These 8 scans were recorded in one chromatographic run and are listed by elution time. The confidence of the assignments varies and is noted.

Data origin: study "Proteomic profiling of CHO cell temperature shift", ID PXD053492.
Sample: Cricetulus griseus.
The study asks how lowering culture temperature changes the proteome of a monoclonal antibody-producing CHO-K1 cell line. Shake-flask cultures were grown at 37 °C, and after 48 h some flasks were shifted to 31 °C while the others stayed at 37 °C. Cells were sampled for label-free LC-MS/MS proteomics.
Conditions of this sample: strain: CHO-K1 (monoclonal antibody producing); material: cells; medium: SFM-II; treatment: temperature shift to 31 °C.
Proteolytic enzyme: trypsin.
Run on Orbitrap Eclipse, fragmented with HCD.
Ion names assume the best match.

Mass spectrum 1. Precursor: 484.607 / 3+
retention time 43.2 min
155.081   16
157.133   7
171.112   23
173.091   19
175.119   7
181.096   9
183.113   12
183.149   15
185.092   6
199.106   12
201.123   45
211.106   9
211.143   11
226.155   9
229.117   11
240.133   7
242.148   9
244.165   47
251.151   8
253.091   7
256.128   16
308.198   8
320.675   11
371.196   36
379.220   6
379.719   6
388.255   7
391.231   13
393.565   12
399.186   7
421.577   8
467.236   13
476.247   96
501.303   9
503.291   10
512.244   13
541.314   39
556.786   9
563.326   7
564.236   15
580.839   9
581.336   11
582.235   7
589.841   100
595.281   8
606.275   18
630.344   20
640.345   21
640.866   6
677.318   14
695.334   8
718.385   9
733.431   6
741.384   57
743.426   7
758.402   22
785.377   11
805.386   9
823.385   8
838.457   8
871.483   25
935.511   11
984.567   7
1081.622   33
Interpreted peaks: y2 (244.165); y4 (501.303); y4++ (251.151); y5 (630.344); y6 (758.402); y7 (871.483); y8 (984.567); y9 (1081.622); y9++ (541.314); y10++ (589.841); y10+++ (393.565); b2 (173.091); b4 (371.196); y2-H2O (226.155); y4-H2O++ (242.148); y6-NH3 (741.384); y10-H2O++ (580.839); b2-H2O (155.081); b3-H2O (256.128); int(TP-CO) (171.112); int(TP-H2O) (181.096); int(PI-CO) (183.149); int(TP) (199.106); int(PI) (211.143); int(PPI) (308.198); y10-H2O++ 13C (581.336)
Call: ATTPPIIQEEKPK
ID confidence: 99%

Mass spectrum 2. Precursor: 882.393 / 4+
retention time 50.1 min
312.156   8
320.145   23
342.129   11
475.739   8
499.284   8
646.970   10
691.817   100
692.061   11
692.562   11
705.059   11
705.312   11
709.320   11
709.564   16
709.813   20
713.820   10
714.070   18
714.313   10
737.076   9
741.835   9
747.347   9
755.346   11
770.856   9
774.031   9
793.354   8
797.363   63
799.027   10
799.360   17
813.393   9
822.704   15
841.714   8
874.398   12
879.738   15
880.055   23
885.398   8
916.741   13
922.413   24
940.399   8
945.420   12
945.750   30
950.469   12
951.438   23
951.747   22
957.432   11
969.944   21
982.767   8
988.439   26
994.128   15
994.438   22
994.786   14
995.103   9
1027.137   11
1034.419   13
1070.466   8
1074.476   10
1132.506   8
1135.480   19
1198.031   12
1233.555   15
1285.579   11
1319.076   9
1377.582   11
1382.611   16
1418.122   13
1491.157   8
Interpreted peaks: y3 (320.145); y9 (988.439); y13 (1377.582); b5 (499.284); b10 (950.469); b10++ (475.739); b15++ (747.347); b19++ (969.944); b19+++ (646.970); b22++ (1132.506); b22+++ (755.346); b27++ (1382.611)
Call: AKAEVAAGDHPTDTEMKGEPNNM[Oxidation]AGN[Ammonia-loss]QSQVETEA
ID confidence: 15%
Runners-up: AKAEVAAGDHPTDTEMKGEPNN[Ammonia-loss]M[Oxidation]AGNQSQVETEA 5%; AKAEVAAGDHPTDTEMKGEPN[Ammonia-loss]NM[Oxidation]AGNQSQVETEA 5%; AKAEVAAGDHPTDTEMKGEPNNM[Oxidation]AGNQ[Ammonia-loss]SQVETEA 5%

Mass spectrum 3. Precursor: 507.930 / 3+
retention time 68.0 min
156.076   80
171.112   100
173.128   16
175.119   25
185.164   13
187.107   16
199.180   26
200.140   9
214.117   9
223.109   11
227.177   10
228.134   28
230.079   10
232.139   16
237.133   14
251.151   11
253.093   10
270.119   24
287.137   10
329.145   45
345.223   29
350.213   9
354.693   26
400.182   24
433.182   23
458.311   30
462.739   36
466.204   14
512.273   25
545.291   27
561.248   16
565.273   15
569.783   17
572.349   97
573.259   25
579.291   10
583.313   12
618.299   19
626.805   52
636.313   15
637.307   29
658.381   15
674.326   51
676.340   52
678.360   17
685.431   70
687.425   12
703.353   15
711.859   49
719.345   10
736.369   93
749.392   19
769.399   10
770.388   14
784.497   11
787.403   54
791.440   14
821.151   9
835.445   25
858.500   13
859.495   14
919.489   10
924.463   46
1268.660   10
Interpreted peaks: y1 (156.076); y2 (270.119); y3 (433.182); y4 (561.248); y5 (674.326); y6 (787.403); y7 (924.463); y7++ (462.739); y8++ (512.273); y9++ (569.783); y10++ (626.805); y11++ (676.340); y12++ (711.859); b2 (171.112); y2-NH3 (253.093); y6-NH3 (770.388); y10-NH3++ (618.299); y12-NH3++ (703.353); int(LL-CO) (199.180); int(VN) (214.117); int(LL) (227.177); int(ND) (230.079); int(VH) (237.133); int(HL) (251.151); int(VND) (329.145); int(AVND) (400.182); int(NDVH) (466.204)
Call: VAVNDVHLLQYNH
ID confidence: 99%

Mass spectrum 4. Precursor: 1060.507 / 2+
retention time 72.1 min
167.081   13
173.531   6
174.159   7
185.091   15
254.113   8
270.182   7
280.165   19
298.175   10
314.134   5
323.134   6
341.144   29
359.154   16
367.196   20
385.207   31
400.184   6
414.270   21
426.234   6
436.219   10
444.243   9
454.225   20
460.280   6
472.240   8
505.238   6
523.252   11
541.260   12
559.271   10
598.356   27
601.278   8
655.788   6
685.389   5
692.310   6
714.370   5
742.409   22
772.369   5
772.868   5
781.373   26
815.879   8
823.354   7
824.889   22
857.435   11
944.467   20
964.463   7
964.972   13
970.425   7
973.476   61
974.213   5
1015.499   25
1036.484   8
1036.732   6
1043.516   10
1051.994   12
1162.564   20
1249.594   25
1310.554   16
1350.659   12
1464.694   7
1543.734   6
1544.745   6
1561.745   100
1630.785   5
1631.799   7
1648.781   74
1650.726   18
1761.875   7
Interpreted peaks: y4 (414.270); y6 (598.356); y7 (685.389); y8 (742.409); y9 (857.435); y10 (944.467); y11 (1015.499); y12 (1162.564); y13 (1249.594); y14 (1350.659); y15 (1464.694); y16 (1561.745); y16++ (781.373); y17 (1648.781); y17++ (824.889); y18 (1761.875); y20++ (973.476); b4 (359.154); b5 (472.240); b6 (559.271); y16-H2O (1543.734); y16-H2O++ (772.369); y16-NH3++ (772.868); y17-H2O (1630.785); y17-H2O++ (815.879); y20-H2O++ (964.463); y20-NH3++ (964.972); b3-H2O (254.113); b4-H2O (341.144); b5-H2O (454.225); b6-H2O (541.260); a5 (444.243); precursor-NH3++ (1051.994); int(SP-H2O) (167.081); int(SP) (185.091); int(PSI-H2O) (280.165); int(PSI) (298.175); int(SPSI) (385.207); int(SPNT) (400.184); y16-H2O 13C (1544.745); y17-H2O 13C (1631.799)
Call: SSPSISPNTSFASDGSPSPGIK
ID confidence: 99%

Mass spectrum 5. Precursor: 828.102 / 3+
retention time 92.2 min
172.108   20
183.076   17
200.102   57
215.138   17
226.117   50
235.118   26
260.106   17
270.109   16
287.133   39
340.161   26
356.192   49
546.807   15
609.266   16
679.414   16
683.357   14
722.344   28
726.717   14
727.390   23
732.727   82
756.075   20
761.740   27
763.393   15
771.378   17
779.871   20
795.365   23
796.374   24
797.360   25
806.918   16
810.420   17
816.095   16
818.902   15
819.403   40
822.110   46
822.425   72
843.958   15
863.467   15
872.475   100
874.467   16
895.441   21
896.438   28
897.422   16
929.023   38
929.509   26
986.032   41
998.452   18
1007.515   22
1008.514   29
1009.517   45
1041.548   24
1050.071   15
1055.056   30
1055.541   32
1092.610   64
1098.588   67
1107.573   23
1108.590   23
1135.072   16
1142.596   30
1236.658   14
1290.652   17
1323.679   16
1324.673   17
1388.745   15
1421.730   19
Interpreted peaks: y3 (356.192); y6 (679.414); y10 (1092.610); y10++ (546.807); y16++ (843.958); y17++ (872.475); y18++ (929.023); y19++ (986.032); y20++ (1050.071); y21++ (1098.588); y21+++ (732.727); y22+++ (761.740); b2 (200.102); b3 (287.133); b20++ (1007.515); y17-H2O++ (863.467); y20-NH3++ (1041.548); b2-NH3 (183.076); b3-NH3 (270.109); b6-NH3 (609.266); b7-NH3 (722.344); b21-H2O++ (1055.056); b21-NH3++ (1055.541); a2 (172.108); precursor-H2O+++ (822.110); precursor-NH3+++ (822.425); int(PQ) (226.117); int(HP) (235.118); int(PQN) (340.161)
Call: QASPQNLGSSGLLHPQTSPLLHSL
ID confidence: 90%

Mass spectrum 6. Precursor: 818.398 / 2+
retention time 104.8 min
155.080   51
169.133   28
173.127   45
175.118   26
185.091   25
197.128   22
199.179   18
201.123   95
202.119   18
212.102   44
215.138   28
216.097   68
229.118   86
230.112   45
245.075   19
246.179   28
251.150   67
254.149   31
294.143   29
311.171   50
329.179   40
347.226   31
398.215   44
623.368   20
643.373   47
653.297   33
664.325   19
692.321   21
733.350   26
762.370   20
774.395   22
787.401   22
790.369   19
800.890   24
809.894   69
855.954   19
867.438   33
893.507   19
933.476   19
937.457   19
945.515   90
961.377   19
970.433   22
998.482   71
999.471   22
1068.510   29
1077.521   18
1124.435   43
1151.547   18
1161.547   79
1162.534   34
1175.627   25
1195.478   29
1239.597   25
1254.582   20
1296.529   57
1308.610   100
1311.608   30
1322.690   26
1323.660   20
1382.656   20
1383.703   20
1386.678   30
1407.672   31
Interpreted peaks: y8 (937.457); y9 (1068.510); y10 (1254.582); y11 (1311.608); y12 (1382.656); b2 (155.080); b3 (254.149); b10 (998.482); precursor-NH3++ (809.894)
Call: GPVAGWMN[Deamidated]ALEAYQK
ID confidence: 35%
Runners-up: GPVAGWMNALEAYQ[Deamidated]K 25%

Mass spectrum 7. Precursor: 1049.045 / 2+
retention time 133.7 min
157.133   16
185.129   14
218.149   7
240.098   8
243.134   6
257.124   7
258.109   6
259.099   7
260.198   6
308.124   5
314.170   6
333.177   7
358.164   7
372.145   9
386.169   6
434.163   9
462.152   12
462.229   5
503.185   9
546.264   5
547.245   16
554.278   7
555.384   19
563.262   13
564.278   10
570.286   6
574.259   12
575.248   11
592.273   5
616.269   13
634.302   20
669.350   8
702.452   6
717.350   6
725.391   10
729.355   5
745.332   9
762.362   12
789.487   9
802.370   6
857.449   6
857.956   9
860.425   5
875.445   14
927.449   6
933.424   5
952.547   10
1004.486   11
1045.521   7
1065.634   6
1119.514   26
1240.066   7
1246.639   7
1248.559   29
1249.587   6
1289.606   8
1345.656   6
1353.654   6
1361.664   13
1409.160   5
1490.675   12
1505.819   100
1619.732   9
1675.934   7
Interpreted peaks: y2 (260.198); y5 (555.384); y6 (702.452); y7 (789.487); y8 (952.547); y9 (1065.634); y13 (1505.819); y15 (1675.934); b3 (259.099); b6 (592.273); b6-H2O (574.259); b6-NH3 (575.248); a6 (564.278); int(SYG) (308.124); int(PDDLL) (554.278)
Call: GNSYGIPDDLLYSFPVVIK
ID confidence: 99%

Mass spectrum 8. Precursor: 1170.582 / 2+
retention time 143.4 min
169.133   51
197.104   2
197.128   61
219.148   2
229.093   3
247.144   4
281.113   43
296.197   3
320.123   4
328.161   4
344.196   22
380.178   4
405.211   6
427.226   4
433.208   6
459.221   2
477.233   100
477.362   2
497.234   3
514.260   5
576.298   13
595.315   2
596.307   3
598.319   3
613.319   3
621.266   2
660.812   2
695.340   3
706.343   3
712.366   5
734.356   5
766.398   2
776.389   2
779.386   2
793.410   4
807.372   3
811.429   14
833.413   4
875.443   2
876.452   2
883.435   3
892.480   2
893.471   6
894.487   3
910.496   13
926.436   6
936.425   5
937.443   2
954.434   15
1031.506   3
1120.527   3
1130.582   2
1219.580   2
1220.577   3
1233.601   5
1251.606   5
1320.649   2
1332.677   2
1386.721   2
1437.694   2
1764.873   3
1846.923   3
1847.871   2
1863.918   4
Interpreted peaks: y2 (281.113); y3 (380.178); y4 (477.233); y5 (576.298); y13 (1386.721); b3 (320.123); b4 (433.208); b7 (734.356); b9 (954.434); b12 (1251.606); b14 (1437.694); b17 (1764.873); b18 (1863.918); y4-H2O (459.221); b9-H2O (936.425); b11-H2O (1120.527); b12-H2O (1233.601); b18-NH3 (1846.923); a4 (405.211); a9 (926.436); int(VP-CO) (169.133); int(VP) (197.128); int(VF-CO) (219.148); int(NN) (229.093); int(VF) (247.144); int(VVP) (296.197); int(VNN) (328.161); int(PVF) (344.196); int(VNNV) (427.226); int(PSISVN) (598.319)
Call: FDGILGMGYPSISVNNVVPVFD
ID confidence: 90%